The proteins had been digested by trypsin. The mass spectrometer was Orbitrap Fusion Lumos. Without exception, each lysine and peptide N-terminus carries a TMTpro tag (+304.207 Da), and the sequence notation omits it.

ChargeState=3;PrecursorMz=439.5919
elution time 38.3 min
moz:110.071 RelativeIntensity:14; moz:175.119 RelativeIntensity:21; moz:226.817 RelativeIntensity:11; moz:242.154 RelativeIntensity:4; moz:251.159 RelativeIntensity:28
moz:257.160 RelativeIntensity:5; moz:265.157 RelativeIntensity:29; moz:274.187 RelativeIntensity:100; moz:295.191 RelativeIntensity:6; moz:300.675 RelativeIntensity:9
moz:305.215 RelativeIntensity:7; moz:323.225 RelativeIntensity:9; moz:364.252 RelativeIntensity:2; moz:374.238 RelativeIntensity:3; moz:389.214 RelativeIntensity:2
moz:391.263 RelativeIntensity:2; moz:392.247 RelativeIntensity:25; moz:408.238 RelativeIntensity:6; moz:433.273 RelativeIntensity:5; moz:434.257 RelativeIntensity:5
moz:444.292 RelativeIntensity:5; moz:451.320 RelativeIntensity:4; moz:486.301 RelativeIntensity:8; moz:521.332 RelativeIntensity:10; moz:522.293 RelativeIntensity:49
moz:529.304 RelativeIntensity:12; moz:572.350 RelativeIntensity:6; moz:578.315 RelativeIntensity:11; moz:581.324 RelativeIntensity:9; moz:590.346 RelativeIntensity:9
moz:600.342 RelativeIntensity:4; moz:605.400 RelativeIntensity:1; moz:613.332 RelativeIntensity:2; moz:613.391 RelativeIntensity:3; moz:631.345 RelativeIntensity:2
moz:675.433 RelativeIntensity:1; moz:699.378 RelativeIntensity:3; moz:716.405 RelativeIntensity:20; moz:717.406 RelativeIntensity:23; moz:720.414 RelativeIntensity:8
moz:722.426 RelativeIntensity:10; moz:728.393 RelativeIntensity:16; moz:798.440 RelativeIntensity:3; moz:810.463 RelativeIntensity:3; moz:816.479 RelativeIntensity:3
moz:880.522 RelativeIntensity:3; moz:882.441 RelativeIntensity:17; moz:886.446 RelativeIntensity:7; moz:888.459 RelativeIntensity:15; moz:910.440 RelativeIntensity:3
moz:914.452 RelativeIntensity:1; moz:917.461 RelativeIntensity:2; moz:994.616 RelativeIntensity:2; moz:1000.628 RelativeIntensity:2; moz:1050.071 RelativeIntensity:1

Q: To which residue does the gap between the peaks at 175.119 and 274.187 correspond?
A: The distance between the peaks is 99.068, which fits the residue mass of valine (V), 99.068.

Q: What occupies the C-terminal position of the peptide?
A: Arginine, written R.

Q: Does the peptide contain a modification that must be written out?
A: No.

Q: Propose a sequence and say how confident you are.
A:
  QRPELDVR (firm)

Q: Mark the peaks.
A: y2 (274.19), b6 2+ (522.29), y1 (175.12), y6 (728.39), tag ion (305.22), b2-NH3 (572.35), b4 2+ (408.24), b2 2+ (295.19), y2-NH3 (257.16), b1 (433.27), b4-NH3 (798.44), y5-H2O (613.33), y3 (389.21), y5 (631.35)

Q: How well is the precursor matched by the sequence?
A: The calculated m/z equals 439.5917; accordingly, the error equals +0.4 ppm.

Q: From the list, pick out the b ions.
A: b1, b2, b4 and b6.

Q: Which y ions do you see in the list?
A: y1, y2, y3, y5 and y6.

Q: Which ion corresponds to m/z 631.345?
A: The m/z 631.345 peak is y5, meaning the last 5 residues (ELDVR), charge 1+.